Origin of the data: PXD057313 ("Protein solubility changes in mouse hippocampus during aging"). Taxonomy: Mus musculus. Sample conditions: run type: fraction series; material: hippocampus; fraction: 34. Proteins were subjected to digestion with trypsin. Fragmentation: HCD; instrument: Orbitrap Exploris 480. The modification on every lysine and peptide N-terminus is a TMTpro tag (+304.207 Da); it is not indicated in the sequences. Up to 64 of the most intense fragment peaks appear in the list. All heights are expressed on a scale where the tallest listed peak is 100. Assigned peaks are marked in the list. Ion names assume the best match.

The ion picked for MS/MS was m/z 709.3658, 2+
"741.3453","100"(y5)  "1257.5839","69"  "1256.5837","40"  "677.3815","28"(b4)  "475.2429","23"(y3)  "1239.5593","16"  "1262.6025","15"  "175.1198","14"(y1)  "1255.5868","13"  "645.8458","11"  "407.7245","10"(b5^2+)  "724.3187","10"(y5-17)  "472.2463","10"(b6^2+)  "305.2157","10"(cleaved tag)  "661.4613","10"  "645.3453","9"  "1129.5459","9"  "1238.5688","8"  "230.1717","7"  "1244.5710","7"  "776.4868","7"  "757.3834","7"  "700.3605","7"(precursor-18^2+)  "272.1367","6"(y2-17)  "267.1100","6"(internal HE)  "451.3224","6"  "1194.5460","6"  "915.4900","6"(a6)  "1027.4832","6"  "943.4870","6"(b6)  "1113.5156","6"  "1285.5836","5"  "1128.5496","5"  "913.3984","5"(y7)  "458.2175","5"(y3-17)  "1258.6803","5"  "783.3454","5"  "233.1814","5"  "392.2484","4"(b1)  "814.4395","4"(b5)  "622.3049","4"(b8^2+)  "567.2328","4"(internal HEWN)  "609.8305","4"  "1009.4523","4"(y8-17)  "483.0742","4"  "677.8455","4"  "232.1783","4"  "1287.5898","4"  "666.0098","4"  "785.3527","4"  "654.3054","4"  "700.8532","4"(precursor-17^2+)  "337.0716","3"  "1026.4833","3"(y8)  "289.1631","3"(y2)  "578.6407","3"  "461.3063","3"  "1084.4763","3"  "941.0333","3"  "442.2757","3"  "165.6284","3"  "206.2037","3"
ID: SLGDHEWNR
Assignment confidence: 99%
Mods: only the fixed ones | Elemental formula: C55[13C]7H93N17[15N]2O19 | Calculated monoisotopic mass: 1416.7071 Da | Backbone bonds with an ion: 7 of 8 | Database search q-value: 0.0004 | From protein: Liprin-alpha-2 (Ppfia2, Q8BSS9) | Position in protein: 594-602 | Measured neutral mass: 1416.717 Da